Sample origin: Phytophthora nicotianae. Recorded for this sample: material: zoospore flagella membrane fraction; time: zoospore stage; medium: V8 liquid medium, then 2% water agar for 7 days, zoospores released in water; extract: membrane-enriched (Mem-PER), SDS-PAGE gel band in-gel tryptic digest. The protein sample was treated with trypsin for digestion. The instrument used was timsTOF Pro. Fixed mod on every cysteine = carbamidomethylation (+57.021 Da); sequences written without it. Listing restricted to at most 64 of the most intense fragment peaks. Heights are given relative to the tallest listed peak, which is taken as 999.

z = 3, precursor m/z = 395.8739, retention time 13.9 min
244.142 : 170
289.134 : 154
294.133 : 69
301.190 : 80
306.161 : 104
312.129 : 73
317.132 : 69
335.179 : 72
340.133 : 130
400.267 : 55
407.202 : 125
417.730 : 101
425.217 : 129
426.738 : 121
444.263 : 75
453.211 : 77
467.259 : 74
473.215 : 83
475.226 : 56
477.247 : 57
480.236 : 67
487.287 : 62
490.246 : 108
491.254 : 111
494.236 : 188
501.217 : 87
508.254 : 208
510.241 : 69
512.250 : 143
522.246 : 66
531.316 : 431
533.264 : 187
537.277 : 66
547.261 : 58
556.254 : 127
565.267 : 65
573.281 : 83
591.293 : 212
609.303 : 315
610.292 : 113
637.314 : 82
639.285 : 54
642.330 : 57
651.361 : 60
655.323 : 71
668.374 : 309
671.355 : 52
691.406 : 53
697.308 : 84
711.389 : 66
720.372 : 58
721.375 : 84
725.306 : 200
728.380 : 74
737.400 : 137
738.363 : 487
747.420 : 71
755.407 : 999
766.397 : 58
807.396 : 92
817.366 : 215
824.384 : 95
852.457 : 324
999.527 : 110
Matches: {"WFPSHSVTPK": 0.99}
Molecular formula: C57H80N14O14
Calculated monoisotopic mass: 1184.5978 Da
Mass error: +1.7 ppm
Intensity explained: 39%
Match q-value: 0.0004
Order not fixed by the main ion series: S6-K10
Fragment annotation: a2 (306.161) | internal SHS (312.129) | y8-H2O++ (417.730) | internal HSVT (425.217) | y8++ (426.738) | internal PSHSV (508.254) | y5 (531.316) | internal PSHSVT (609.303) | y6 (668.374) | y7-H2O (737.400) | y7 (755.407) | y8 (852.457) | y9 (999.527)